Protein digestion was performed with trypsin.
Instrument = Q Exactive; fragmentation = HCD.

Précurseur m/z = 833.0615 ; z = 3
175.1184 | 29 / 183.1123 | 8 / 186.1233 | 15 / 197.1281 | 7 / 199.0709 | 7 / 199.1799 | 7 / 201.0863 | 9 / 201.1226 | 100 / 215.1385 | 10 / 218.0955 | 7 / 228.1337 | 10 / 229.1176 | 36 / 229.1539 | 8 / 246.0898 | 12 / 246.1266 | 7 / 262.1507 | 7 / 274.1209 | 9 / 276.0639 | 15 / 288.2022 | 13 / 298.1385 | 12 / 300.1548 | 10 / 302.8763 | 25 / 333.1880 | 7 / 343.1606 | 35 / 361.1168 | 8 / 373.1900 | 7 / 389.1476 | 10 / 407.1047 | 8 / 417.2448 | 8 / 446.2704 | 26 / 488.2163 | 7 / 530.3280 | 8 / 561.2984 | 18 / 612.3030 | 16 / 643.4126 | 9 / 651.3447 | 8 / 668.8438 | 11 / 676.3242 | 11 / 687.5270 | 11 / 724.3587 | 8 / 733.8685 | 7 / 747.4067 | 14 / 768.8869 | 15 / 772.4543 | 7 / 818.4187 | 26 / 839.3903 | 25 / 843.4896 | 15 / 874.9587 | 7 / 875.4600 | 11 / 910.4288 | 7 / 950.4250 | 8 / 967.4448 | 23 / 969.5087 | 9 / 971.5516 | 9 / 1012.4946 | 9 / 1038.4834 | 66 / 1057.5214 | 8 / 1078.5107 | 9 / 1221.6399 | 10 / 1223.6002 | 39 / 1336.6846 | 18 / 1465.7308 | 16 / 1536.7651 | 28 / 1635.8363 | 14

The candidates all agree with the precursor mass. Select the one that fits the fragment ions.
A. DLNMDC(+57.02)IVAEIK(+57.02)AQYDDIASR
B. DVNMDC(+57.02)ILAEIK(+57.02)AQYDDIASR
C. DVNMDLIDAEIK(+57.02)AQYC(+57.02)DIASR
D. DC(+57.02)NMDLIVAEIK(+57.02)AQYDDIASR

Choice A (DLNMDC(+57.02)IVAEIK(+57.02)AQYDDIASR). Matching b and y ions: 22 for A, 16 for B, 5 for C and 20 for D.

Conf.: 0.90
Peak annotations: a2+ = 201.1226, y9+ = 1038.4834, y10+ = 1223.6002, b2+ = 229.1176, b3+ = 343.1606, y1+ = 175.1184, y13+ = 1536.7651, y4+ = 446.2704, y14++ = 818.4187, y7+ = 839.3903, y8+ = 967.4448, y5+ = 561.2984, y11+ = 1336.6846, y12+ = 1465.7308, y10++ = 612.3030, y13++ = 768.8869, internal DC(+57.02) = 276.0639, y14+ = 1635.8363, internal NM = 246.0898, y15++ 13C = 875.4600, y6+ = 676.3242, y11++ = 668.8438, internal VAE = 300.1548, internal LN = 228.1337, internal DC(+57.02)I = 389.1476, internal C(+57.02)I = 274.1209, y17++ = 1012.4946, internal AE = 201.0863, internal MDC(+57.02) = 407.1047, y12-H2O++ = 724.3587, y8-NH3+ = 950.4250, internal NMD = 361.1168, y2+ = 262.1507, internal C(+57.02)I-CO = 246.1266, y3+ = 333.1880, internal NM-CO = 218.0955, y15++ = 874.9587, internal C(+57.02)IV = 373.1900, internal DC(+57.02)IV = 488.2163